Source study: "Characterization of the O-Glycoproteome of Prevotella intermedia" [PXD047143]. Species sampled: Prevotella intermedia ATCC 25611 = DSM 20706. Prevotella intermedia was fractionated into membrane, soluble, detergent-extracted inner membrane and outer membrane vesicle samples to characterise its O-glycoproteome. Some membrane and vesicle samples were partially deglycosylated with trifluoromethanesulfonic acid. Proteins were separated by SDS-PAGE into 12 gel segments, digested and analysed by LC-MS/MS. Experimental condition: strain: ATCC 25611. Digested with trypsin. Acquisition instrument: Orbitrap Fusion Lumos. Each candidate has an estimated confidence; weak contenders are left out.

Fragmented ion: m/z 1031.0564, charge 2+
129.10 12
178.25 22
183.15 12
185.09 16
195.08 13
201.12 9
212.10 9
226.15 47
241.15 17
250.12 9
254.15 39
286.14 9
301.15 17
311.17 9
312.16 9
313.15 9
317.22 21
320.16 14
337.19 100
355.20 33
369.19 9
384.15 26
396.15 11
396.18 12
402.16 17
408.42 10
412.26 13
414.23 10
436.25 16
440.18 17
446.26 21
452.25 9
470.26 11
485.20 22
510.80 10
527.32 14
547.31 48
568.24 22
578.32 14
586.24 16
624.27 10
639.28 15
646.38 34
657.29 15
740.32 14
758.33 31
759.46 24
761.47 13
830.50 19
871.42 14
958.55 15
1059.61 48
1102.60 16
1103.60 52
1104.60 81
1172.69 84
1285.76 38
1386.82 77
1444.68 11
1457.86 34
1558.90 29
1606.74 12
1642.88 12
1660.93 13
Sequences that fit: {"AGDGTTTATILTQAIVTEGLK": "99%"}
Modified residues: none
Formula: C88H153N23O33
Monoisotopic mass: 2060.1001 Da
Precursor error: -0.9 ppm
Explained intensity: 47%
Backbone bonds with an ion: 14 of 20
Termini: one end was not made by the enzyme
What each peak is: 129.10 -> y1-H2O+, 201.12 -> internal VT, 301.15 -> internal TQA, 317.22 -> y3+, 384.15 -> b5-H2O+, 402.16 -> b5+, 414.23 -> internal LTQA, 446.26 -> y4+, 485.20 -> b6-H2O+, 547.31 -> y5+, 586.24 -> b7-H2O+, 646.38 -> y6+, 657.29 -> b8-H2O+, 758.33 -> b9-H2O+, 759.46 -> y7+, 830.50 -> y8+, 871.42 -> b10-H2O+, 958.55 -> y9+, 1059.61 -> y10+, 1172.69 -> y11+, 1285.76 -> y12+, 1386.82 -> y13+, 1457.86 -> y14+, 1558.90 -> y15+